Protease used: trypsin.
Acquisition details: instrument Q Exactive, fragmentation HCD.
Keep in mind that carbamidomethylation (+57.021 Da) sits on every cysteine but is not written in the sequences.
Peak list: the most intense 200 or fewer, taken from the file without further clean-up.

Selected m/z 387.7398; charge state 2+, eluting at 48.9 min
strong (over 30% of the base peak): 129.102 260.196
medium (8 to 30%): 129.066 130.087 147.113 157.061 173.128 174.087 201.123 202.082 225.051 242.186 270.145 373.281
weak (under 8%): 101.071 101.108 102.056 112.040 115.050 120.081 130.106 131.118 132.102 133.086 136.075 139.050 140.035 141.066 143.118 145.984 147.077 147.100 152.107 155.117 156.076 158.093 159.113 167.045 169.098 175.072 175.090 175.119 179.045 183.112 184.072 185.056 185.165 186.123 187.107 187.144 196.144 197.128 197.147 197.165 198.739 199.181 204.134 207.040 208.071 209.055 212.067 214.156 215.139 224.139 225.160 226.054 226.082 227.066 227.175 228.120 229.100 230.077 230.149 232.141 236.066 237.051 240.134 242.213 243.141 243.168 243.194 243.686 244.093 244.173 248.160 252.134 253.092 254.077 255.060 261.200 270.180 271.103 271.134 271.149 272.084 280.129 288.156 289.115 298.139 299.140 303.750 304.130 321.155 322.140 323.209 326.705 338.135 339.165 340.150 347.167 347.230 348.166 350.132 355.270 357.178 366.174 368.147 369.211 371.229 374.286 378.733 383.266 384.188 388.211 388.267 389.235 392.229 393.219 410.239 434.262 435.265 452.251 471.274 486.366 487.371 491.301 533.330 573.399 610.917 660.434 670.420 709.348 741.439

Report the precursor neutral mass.
Result 773.465 Da; calc: (m/z − 1.00728) × 2.

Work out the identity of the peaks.
* 101.11 = imm. K
* 129.10 = y1-H2O+
* 130.09 = y1-NH3+
* 130.11 = y1-H2O+ iso1
* 147.11 = y1+
* 174.09 = a2+
* 175.09 = a2+ iso1
* 184.07 = b2-H2O+
* 185.06 = b2-NH3+
* 202.08 = b2+
* 242.19 = y2-H2O+
* 243.17 = y2-NH3+
* 243.69 = y4++
* 260.20 = y2+
* 261.20 = y2+ iso1
* 270.15 = int(SSL-H2O)
* 271.10 = b3-H2O+
* 272.08 = b3-NH3+
* 288.16 = int(SSL)
* 289.12 = b3+
* 355.27 = y3-H2O+
* 373.28 = y3+
* 374.29 = y3+ iso1
* 378.73 = precursor-H2O++
* 384.19 = b4-H2O+
* 486.37 = y4+
* 487.37 = y4+ iso1
* 573.40 = y5+
* 660.43 = y6+

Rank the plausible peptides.
NSSLLLK
P(correct): 0.99

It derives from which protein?
Pericentrin-like protein, isoform F (Plp, Q400N2), residues 2439 to 2445.

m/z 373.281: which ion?
The ion y3+ accounts for m/z 373.281: the last 3 residues (LLK), charge 1+.

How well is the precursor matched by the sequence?
Theory gives m/z 387.7396; the error is then +0.4 ppm.

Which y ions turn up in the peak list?
y1, y2, y3, y4, y5 and y6.